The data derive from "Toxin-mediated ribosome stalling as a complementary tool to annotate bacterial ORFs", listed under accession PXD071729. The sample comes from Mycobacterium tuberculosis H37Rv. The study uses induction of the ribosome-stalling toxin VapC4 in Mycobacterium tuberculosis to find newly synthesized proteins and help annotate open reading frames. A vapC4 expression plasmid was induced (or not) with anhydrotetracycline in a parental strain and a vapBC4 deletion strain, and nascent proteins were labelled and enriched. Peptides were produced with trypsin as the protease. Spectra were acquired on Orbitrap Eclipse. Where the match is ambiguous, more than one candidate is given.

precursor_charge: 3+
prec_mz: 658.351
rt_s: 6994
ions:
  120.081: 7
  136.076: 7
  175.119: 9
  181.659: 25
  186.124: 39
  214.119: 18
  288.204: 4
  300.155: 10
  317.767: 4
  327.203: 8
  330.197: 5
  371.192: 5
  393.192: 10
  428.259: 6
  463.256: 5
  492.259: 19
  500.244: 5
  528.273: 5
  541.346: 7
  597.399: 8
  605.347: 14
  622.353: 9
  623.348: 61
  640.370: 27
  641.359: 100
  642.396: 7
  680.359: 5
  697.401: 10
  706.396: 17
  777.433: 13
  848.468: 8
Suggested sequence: NVLADLAVEAEAATIVAM(ox)R
Assignment confidence: 0.99
PTMs: oxidation on M18 | Formula: C84H145N23O29S | Explained intensity: 41% | Protein match: Probable acyl-CoA dehydrogenase FadE8 (fadE8, I6X9J0)
Ions assigned:
| m/z | ion |
|---|---|
| 175.119 | y1 |
| 393.192 | y3 |
| 492.259 | y4 |
| 605.347 | y5 |
| 706.396 | y6 |
| 777.433 | y7 |
| 848.468 | y8 |
| 214.119 | b2 |
| 327.203 | b3 |
| 428.259 | y4-CH4SO |
| 541.346 | y5-CH4SO |
| 642.396 | y6-CH4SO |
| 680.359 | b7-NH3 |
| 186.124 | a2 |
| 300.155 | int LAD |
| 371.192 | int ADLA |